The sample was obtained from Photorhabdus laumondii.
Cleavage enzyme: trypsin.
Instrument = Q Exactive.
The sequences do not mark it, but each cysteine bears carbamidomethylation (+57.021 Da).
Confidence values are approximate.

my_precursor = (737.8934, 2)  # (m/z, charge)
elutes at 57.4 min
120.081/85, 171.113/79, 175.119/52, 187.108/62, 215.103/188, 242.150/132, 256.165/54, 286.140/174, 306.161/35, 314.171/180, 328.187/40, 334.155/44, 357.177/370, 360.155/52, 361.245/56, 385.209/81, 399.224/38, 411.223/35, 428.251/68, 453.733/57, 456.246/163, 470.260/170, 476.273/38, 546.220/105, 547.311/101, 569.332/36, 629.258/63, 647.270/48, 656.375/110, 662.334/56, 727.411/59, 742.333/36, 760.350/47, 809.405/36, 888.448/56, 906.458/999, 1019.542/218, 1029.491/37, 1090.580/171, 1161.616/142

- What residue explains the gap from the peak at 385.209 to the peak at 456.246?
  The residue mass of alanine (A) is 71.037, which matches the gap of 71.037.

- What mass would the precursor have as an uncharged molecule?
  The calculation (m/z − 1.00728) × 2 returns 1473.772 Da.

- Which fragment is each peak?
  906.458: y8; 357.177: internal DVAA; 1019.542: y9; 215.103: b2; 314.171: b3; 286.140: internal DVA; 1090.580: y10; 456.246: b5; 1161.616: y11; 242.150: internal VAA; 546.220: internal PFDAD; 547.311: y5; 120.081: imm F; 385.209: b4; 171.113: internal VA; 428.251: a5; 187.108: a2; 453.733: y8²⁺; 888.448: y8-H2O; 662.334: y6; 361.245: y3; 256.165: internal AAL; 360.155: internal PFD; 647.270: internal PFDADT; 476.273: y4; 569.332: b6; 809.405: y7

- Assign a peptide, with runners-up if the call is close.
  * VDVAALPFDADTLK	0.99

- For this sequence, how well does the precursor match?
  A theoretical m/z of 737.8930 puts the error at +0.5 ppm.

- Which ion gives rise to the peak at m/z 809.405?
  Peak at m/z 809.405, assigned y7: the last 7 residues (FDADTLK), charge 1+.